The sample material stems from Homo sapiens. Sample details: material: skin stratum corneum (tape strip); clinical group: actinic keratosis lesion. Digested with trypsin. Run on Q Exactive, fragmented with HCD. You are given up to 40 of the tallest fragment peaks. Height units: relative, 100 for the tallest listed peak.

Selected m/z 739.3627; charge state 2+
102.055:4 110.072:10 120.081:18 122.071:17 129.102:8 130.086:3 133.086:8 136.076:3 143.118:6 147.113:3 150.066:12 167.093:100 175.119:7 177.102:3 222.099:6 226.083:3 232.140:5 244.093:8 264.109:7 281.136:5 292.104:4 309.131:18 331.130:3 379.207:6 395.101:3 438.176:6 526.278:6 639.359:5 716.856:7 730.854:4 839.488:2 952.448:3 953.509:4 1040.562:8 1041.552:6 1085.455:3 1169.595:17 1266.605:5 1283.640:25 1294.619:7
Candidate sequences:
- [+57.0215]-HNESNSILFFGR, 50%
- H[+57.0215]NESNSILFFGR, 35%
Protein: Serpin B13 (SERPINB13, Q9UIV8)
Position in protein: 376-387
Taxon: Homo sapiens
Precursor neutral mass: 1476.711 Da
Peaks accounted for for the first candidate:
| m/z | ion |
|---|---|
| 102.055 | imm(E) |
| 110.072 | imm(H) |
| 120.081 | imm(F) |
| 167.093 | a(1) |
| 175.119 | y(1) |
| 226.083 | NE-H2O internal |
| 232.140 | y(2) |
| 244.093 | NE internal |
| 281.136 | a(2) |
| 292.104 | b(2)-NH3 |
| 309.131 | b(2) |
| 379.207 | y(3) |
| 438.176 | b(3) |
| 526.278 | y(4) |
| 639.359 | y(5) |
| 730.854 | precursor-NH3^2 |
| 952.448 | b(8) |
| 1040.562 | y(9) |
| 1169.595 | y(10) |
| 1266.605 | y(11)-NH3 |
| 1283.640 | y(11) |